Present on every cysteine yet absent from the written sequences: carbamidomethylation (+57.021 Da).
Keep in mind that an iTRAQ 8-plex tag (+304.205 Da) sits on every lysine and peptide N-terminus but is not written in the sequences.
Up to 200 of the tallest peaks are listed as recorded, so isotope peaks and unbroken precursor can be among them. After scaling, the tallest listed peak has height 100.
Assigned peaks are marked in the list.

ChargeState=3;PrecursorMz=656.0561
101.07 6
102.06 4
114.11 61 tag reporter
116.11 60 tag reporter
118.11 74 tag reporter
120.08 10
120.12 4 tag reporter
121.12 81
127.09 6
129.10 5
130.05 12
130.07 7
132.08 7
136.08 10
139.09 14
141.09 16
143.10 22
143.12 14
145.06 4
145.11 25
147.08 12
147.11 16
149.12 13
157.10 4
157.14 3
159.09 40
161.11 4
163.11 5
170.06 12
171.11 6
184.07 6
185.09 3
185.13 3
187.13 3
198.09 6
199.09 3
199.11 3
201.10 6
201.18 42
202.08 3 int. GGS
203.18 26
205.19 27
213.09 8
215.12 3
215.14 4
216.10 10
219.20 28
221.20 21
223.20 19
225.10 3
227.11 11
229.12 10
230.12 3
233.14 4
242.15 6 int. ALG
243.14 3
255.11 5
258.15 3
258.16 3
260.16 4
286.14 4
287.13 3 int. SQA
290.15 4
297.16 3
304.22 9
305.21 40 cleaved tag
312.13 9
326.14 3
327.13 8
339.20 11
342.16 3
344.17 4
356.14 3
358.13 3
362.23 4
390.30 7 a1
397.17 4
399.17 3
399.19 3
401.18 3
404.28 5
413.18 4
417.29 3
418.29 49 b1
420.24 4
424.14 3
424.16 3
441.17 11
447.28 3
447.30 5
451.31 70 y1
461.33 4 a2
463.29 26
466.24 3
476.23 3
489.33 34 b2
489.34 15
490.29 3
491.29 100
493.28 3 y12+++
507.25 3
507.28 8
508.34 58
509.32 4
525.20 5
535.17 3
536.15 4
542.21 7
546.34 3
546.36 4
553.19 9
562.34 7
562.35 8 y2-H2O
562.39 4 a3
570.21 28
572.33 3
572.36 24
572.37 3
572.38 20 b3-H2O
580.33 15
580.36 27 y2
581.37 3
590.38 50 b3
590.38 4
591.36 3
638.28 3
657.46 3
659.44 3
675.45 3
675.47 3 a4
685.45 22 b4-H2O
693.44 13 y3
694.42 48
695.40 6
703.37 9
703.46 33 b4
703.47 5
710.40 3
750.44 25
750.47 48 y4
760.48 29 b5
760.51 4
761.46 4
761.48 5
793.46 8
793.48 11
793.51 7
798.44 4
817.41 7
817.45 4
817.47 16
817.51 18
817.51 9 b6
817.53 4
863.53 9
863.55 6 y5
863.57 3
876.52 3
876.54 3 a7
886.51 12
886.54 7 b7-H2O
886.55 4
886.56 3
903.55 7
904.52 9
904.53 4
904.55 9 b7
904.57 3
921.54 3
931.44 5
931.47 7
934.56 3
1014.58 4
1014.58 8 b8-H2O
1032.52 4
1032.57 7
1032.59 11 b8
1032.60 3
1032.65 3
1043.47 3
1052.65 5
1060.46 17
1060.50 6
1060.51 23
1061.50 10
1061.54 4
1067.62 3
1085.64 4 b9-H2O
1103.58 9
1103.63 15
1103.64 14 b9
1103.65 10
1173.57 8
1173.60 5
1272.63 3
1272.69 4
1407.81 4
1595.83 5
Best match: LATLGGSQALGLEK (fairly confident, 90%)
Mods: only the fixed ones | Molecular formula: C73[13C]14H152N22[15N]2O26 | Precursor error: -13.0 ppm | Species: Felis catus

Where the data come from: Sample organism: Felis catus. Experimental condition: time: 7 days post-infection. Proteolysis: trypsin. Instrument for these spectra: TripleTOF 5600.